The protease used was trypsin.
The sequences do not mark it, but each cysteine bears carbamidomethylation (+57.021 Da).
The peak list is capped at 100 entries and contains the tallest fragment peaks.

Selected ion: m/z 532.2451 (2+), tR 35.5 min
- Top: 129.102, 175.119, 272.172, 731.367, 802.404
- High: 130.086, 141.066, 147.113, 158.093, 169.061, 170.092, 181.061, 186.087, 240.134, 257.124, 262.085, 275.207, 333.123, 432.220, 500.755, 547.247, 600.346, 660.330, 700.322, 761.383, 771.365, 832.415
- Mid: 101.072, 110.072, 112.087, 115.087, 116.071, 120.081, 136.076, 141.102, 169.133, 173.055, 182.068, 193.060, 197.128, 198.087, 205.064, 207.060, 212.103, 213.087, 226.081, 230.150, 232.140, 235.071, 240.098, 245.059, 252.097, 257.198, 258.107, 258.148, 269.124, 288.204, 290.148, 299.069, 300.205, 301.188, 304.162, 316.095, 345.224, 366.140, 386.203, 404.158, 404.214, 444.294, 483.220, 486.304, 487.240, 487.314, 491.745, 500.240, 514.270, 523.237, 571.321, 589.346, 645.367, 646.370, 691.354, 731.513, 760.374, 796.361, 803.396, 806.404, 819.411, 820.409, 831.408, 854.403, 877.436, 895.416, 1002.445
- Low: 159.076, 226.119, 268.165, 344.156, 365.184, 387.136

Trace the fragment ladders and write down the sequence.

The neutral mass of the precursor (m/z 532.2451, 2+) is 1062.476 Da.

y ladder (C-terminus first), start = water + proton (19.018):
y1 175.119: +156.101 = R
y2 290.148: +115.029 = D
y4 432.220: +142.072 = perhaps A + A
y5 547.247: +115.027 = D
y6 660.330: +113.083 = L/I
y7 731.367: +71.037 = A
y8 802.404: +71.037 = A
Whole peptide (MH+) minus the last y ion: 261.08 = a gap that could be C(+57.02) + T, or M(+15.99) + N

Reading from the N-terminal end, the b series starts at a proton (1.007):
b2 262.085: +261.078 = a gap that could be C(+57.02) + T, or M(+15.99) + N
b3 333.123: +71.038 = A
b4 404.158: +71.035 = A

Sequence with mass gaps: [261.078 Da]AALD[142.072 Da]DR. Any L could be I.

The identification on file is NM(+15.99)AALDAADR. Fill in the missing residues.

The gap of 261.078 is NM(+15.99), calculated 261.078.
The gap of 142.072 is AA, calculated 142.074.
The peptide's calculated mass is 1062.476 Da.

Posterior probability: 99%
Marked peaks: y8 = 802.404, y7 = 731.367, y1 = 175.119, y6 = 660.330, b2 = 262.085, y5 = 547.247, y4 = 432.220, b3 = 333.123, y1-NH3 = 158.093, b2-CH4SO = 198.087, b3-CH4SO = 269.124, b2-NH3 = 245.059, immonium R-NH3 = 112.087, parent-H2O++ = 523.237, b4 = 404.158, internal DAA = 258.107, b3-NH3 = 316.095, y2 = 290.148, y3-NH3 = 344.156, b4-NH3 = 387.136